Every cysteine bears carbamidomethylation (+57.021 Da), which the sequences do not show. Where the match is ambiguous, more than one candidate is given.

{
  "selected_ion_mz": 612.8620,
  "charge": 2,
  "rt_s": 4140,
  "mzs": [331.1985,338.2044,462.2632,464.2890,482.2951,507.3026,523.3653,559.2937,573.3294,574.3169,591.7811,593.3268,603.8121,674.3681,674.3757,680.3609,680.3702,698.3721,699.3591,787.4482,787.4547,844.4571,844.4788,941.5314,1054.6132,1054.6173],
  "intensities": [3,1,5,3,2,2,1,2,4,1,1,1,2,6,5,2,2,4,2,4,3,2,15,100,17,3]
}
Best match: AVLPGITLESPK (99%)
Modifications: none
Chemical formula: C56H97N13O17
Theoretical neutral mass: 1223.7125 Da
Precursor mass error: -2.5 ppm
Matched intensity: 80%
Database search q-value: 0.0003
Neutral mass: 1223.709 Da
Peak identities: 331.20 y3; 462.26 y9-H2O 2+; 482.30 internal PGITL; 573.33 y5; 674.38 y6; 787.45 y7; 844.48 y8; 941.53 y9; 1054.61 y10

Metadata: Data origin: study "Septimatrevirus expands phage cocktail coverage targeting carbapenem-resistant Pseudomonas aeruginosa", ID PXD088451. Protein digestion was performed with trypsin. The experiment used timsTOF HT as its mass spectrometer.